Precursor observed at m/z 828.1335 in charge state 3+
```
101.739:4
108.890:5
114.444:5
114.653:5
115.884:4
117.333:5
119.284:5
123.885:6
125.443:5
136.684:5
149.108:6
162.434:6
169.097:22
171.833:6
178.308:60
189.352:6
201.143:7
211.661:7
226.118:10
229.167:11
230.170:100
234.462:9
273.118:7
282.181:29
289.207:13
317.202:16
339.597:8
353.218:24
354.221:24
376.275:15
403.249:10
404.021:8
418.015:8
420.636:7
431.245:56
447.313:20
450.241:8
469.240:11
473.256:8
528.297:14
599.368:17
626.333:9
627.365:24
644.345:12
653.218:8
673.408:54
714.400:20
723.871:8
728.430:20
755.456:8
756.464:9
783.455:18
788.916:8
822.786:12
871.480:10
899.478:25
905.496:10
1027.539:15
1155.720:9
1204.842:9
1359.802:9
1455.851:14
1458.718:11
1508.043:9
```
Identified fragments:
  226.118 PAG internal
  230.170 whole tag
  273.118 SNA internal
  289.207 a1
  317.202 b1
  376.275 y1
  403.249 a2
  431.245 b2
  447.313 y2
  469.240 PVSNA internal
  528.297 b3
  599.368 a4
  627.365 b4
  673.408 y4
  714.400 b5
  728.430 y10++
  783.455 y11-H2O++
  871.480 a7
  899.478 b7
  905.496 b14++
  1027.539 b8
  1455.851 y10
Proposed peptide: [TMT6plex]-SNPVSNAQPAGAEK[TMT6plex]PEAK[TMT6plex]
Confidence in the match: 0.99
Mods: a TMT 6/10/11-plex tag on the N-terminus, a TMT 6/10/11-plex tag on K14 and a TMT 6/10/11-plex tag on K18
Error: -0.4 ppm
Share of listed intensity explained: 54%
Cleavages seen: 10 of 17
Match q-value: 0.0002
Source protein: Bifunctional glutamate/proline--tRNA ligase (Eprs1, Q8CGC7)
Protein's organism: Mus musculus
Cleavage: one end was not made by the enzyme

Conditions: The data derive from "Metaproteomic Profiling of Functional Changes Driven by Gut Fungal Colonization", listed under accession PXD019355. This one is from Mus musculus. The sample: material: jejunal tissue. The enzyme used for digestion was trypsin. Acquisition details: instrument Orbitrap Fusion Lumos, fragmentation HCD.